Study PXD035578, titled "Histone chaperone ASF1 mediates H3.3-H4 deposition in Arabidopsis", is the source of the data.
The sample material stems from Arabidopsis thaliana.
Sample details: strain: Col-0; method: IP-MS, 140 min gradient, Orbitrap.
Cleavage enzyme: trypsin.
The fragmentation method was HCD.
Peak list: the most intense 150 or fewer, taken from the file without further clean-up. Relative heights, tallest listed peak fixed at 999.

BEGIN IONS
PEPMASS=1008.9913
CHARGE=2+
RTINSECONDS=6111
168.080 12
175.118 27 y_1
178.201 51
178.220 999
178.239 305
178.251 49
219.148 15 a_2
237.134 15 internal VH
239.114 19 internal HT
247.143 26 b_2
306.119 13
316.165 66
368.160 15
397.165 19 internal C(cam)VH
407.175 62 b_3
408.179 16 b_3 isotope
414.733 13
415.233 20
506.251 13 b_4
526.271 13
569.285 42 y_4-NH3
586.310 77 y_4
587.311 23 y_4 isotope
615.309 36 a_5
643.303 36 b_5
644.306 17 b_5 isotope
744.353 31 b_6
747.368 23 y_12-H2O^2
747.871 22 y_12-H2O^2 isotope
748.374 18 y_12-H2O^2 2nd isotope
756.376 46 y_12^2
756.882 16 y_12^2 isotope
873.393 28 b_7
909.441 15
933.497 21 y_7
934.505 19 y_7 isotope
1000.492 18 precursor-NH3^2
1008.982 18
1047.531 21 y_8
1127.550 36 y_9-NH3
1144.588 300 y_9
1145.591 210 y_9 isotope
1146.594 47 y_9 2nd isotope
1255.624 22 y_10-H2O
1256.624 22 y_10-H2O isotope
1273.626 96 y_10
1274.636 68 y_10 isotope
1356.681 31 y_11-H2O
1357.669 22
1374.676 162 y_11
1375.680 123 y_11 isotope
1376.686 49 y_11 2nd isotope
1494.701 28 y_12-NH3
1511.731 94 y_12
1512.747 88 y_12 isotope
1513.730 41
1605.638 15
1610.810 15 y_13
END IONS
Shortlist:
- VFC(cam)VHTEPNFSLPWQR, high
Molecular formula: C93H133N25O24S | Calculated monoisotopic mass: 2015.9676 Da | Error: +0.2 ppm | Intensity explained: 56% | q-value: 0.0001 | Observed mass: 2015.968 Da | Residues the ladder does not order: V1-F2, F10-L12, P13-Q15